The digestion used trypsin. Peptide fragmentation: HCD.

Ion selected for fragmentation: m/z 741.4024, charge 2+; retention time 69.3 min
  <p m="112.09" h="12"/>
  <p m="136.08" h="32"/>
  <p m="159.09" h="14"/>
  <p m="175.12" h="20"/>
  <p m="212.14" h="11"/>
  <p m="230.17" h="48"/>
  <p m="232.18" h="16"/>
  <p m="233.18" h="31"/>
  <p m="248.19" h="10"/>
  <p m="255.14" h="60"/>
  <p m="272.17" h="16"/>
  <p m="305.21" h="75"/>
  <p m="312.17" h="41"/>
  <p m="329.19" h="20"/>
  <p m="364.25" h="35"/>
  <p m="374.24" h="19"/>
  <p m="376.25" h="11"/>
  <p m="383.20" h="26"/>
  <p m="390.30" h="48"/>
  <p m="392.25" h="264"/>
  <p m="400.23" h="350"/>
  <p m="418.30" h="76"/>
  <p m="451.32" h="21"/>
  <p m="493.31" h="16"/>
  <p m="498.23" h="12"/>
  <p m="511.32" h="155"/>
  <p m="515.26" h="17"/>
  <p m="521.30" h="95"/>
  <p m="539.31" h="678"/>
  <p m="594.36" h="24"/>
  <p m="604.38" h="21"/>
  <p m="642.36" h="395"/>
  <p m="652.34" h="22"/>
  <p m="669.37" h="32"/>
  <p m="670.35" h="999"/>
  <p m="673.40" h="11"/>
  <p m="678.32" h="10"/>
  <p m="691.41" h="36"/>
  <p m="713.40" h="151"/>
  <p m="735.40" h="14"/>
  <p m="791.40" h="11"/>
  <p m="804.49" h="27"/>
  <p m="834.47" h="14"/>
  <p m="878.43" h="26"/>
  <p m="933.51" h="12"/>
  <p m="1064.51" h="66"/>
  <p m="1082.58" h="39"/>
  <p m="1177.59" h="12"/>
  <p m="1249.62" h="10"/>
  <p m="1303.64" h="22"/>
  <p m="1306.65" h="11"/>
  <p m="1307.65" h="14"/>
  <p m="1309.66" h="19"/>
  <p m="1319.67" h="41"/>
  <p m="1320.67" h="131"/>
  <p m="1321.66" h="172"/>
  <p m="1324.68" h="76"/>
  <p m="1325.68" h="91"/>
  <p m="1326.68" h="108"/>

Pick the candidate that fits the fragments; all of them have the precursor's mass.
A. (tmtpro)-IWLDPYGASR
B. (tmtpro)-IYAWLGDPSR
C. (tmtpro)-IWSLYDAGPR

(tmtpro)-IWSLYDAGPR, candidate C.

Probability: 90%
Fragment annotation: 112.09 immonium R-NH3; 136.08 immonium Y; 159.09 immonium W; 175.12 y(1); 255.14 y(2)-NH3; 272.17 y(2); 305.21 intact tag; 312.17 y(3)-NH3; 329.19 y(3); 383.20 y(4)-NH3; 390.30 a(1); 400.23 y(4); 418.30 b(1); 498.23 y(5)-NH3; 515.26 y(5); 604.38 b(2); 673.40 b(3)-H2O; 678.32 y(6); 691.41 b(3); 791.40 y(7); 804.49 b(4); 878.43 y(8); 1064.51 y(9); 1082.58 b(6)